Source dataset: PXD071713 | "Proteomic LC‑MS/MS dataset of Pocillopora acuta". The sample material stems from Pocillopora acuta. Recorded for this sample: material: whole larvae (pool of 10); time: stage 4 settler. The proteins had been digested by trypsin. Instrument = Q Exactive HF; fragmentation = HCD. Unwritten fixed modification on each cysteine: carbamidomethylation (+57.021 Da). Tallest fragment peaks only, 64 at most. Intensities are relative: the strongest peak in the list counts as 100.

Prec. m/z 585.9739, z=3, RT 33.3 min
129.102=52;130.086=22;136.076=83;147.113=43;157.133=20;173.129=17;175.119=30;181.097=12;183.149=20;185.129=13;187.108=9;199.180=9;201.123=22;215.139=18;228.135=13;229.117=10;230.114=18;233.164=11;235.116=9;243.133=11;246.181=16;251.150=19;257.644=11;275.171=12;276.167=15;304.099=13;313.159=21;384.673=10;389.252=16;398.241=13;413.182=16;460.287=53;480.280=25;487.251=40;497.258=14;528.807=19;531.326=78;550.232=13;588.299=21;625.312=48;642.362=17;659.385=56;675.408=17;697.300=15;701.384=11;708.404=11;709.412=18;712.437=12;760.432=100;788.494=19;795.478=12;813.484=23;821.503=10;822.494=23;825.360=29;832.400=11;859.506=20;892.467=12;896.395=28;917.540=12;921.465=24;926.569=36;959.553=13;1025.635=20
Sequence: HLM(ox)VQPLGYLTPDAGK (0.99)
Formula: C79H126N20O23S | Theoretical neutral mass: 1754.9025 Da | Mass error: -1.5 ppm | Share of listed intensity explained: 29% | Backbone bonds with an ion: 10 of 15 | Observed mass: 1754.900 Da
Peak identities:
y1-H2O: 129.102
y1-NH3: 130.086
imm. Y: 136.076
y1: 147.113
y2-NH3: 187.108
b2: 251.150
y3: 275.171
b5++: 313.159
y5: 487.251
b4: 497.258
y6: 588.299
b5: 625.312
y7: 701.384
b8: 892.467
y9: 921.465